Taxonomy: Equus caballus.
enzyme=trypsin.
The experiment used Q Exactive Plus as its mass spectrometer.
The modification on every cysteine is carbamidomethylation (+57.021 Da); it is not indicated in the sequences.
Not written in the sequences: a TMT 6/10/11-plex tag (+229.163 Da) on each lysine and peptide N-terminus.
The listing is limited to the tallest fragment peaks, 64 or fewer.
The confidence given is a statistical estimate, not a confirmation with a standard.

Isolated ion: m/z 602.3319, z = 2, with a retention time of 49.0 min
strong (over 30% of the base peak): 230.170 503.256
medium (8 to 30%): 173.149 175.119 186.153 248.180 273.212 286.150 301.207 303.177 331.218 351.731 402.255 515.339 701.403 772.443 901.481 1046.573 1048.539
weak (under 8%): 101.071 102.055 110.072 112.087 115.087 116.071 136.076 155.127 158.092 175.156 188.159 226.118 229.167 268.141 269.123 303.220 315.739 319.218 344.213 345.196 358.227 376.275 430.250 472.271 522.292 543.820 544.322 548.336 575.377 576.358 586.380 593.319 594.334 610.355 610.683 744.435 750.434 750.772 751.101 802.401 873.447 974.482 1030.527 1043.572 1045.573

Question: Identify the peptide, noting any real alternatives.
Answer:
  TAIADAEQR (prob. 99%)

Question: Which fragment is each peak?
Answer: 101.07 = imm(Q); 102.06 = imm(E); 112.09 = imm(R-17); 158.09 = y1-17; 175.12 = y1; 230.17 = intact tag; 286.15 = y2-17; 303.18 = y2; 303.22 = a1; 331.22 = b1; 402.26 = b2; 503.26 = y4; 515.34 = b3; 586.38 = b4; 593.32 = p-18^2+; 701.40 = b5; 772.44 = b6; 802.40 = y7; 873.45 = y8; 901.48 = b7

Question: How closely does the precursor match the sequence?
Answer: By calculation the m/z is 602.3302, which means an error of +2.9 ppm.